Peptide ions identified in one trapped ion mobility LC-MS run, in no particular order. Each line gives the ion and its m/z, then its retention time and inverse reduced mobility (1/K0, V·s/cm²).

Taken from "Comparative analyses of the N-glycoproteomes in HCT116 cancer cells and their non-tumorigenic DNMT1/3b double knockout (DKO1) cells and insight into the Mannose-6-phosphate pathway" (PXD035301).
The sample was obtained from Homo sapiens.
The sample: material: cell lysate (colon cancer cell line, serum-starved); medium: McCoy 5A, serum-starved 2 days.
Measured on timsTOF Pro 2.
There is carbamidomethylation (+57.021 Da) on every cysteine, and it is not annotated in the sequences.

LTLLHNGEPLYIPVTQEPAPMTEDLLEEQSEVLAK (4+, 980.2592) RT 94.7 min; 1/K0 = 0.965
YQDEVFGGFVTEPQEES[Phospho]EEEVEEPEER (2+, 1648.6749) RT 77.6 min; 1/K0 = 1.386
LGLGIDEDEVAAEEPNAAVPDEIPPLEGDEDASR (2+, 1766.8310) RT 86.4 min; 1/K0 = 1.486
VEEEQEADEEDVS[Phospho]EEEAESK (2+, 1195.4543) RT 32.1 min; 1/K0 = 1.171
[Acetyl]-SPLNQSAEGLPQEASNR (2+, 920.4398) RT 40.5 min; 1/K0 = 1.079
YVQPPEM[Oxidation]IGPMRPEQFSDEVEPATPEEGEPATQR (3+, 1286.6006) RT 65.3 min; 1/K0 = 1.137
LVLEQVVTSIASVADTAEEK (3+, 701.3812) RT 97.2 min; 1/K0 = 0.962
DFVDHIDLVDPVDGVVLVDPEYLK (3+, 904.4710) RT 97.7 min; 1/K0 = 0.981
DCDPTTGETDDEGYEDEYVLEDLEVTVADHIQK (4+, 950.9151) RT 96.4 min; 1/K0 = 1.075
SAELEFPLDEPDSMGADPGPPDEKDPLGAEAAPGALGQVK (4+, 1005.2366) RT 83.1 min; 1/K0 = 1.067
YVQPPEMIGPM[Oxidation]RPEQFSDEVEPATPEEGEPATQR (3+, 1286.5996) RT 63.1 min; 1/K0 = 1.134
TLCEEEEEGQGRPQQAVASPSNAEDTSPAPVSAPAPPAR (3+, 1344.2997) RT 45.9 min; 1/K0 = 1.158
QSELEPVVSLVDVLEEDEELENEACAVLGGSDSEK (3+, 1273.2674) RT 103.4 min; 1/K0 = 1.121
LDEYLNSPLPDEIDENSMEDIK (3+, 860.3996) RT 78.5 min; 1/K0 = 0.959
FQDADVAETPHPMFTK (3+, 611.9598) RT 56.2 min; 1/K0 = 0.822
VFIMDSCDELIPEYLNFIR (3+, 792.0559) RT 98.7 min; 1/K0 = 1.004
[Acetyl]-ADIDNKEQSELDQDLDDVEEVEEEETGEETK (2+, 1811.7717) RT 87.5 min; 1/K0 = 1.489
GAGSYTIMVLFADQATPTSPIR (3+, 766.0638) RT 91.1 min; 1/K0 = 0.890
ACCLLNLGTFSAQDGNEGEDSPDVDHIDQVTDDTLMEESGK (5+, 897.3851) RT 76.0 min; 1/K0 = 1.028
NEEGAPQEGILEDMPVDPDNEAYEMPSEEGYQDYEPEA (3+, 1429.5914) RT 91.9 min; 1/K0 = 1.190
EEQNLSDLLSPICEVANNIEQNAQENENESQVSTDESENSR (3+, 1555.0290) RT 97.1 min; 1/K0 = 1.243
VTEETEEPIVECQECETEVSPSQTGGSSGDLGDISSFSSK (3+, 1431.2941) RT 68.1 min; 1/K0 = 1.170
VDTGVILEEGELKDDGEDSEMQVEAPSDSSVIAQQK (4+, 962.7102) RT 70.2 min; 1/K0 = 1.082
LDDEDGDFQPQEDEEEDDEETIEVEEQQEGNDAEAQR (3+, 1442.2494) RT 61.1 min; 1/K0 = 1.148
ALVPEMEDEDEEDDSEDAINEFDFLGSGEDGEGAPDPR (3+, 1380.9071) RT 93.6 min; 1/K0 = 1.142
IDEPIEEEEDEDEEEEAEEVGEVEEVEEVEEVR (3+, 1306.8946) RT 86.2 min; 1/K0 = 1.127
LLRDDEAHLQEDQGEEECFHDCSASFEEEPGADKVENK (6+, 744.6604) RT 46.8 min; 1/K0 = 0.953
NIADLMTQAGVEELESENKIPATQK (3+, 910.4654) RT 78.8 min; 1/K0 = 0.956
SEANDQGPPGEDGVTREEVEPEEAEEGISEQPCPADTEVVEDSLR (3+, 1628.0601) RT 68.5 min; 1/K0 = 1.249
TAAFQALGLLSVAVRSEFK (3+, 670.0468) RT 79.7 min; 1/K0 = 0.902
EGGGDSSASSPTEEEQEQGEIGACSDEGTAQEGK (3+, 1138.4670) RT 33.1 min; 1/K0 = 1.020
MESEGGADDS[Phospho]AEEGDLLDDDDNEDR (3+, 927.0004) RT 51.9 min; 1/K0 = 0.919
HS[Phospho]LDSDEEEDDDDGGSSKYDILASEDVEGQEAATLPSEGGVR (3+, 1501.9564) RT 68.7 min; 1/K0 = 1.175
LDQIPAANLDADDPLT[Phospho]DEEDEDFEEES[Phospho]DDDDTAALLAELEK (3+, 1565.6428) RT 100.8 min; 1/K0 = 1.228
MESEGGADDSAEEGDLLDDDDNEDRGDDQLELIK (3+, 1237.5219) RT 67.7 min; 1/K0 = 1.083
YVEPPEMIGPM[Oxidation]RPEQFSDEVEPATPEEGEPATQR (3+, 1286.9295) RT 64.3 min; 1/K0 = 1.128
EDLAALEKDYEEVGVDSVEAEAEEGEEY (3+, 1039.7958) RT 91.3 min; 1/K0 = 1.073